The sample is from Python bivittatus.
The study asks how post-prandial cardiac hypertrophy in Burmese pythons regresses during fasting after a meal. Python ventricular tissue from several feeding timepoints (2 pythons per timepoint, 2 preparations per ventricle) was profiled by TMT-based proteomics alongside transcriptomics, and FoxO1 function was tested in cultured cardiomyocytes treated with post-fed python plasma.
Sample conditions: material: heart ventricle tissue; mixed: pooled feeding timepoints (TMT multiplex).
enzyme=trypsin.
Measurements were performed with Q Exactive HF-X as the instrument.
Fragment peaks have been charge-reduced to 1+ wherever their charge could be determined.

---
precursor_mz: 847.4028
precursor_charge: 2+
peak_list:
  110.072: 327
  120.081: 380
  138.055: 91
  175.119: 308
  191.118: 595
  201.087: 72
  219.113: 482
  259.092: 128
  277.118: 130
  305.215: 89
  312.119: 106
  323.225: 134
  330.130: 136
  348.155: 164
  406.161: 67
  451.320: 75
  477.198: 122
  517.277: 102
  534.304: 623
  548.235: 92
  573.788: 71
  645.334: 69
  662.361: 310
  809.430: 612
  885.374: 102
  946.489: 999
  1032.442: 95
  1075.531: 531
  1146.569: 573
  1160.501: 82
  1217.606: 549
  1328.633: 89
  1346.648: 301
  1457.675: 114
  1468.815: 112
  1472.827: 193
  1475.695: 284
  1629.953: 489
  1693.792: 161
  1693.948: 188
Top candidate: AFEEAAEHFQPYVR [confident, 99%]
Theoretical neutral mass: 1692.7896 Da | Error: +0.8 ppm | Cleavages seen: 10 of 13 | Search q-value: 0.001 | Neutral mass: 1692.791 Da | Stretches of unproven order: A1-F2, P11-V13
Ions assigned: 175.119 [y1]; 534.304 [y4]; 662.361 [y5]; 809.430 [y6]; 946.489 [y7]; 1075.531 [y8]; 1146.569 [y9]; 573.788 [y9^2]; 1217.606 [y10]; 1346.648 [y11]; 1475.695 [y12]; 219.113 [b2]; 348.155 [b3]; 477.198 [b4]; 548.235 [b5]; 885.374 [b8]; 1032.442 [b9]; 1160.501 [b10]; 517.277 [y4-NH3]; 645.334 [y5-NH3]; 1328.633 [y11-H2O]; 1457.675 [y12-H2O]; 191.118 [a2]; 1693.792 [precursor]; 201.087 [int. EA]; 259.092 [int. EE]; 277.118 [int. FE]; 312.119 [int. EEA-H2O]; 330.130 [int. EEA]; 406.161 [int. FEE]; 110.072 [H immonium]; 120.081 [F immonium]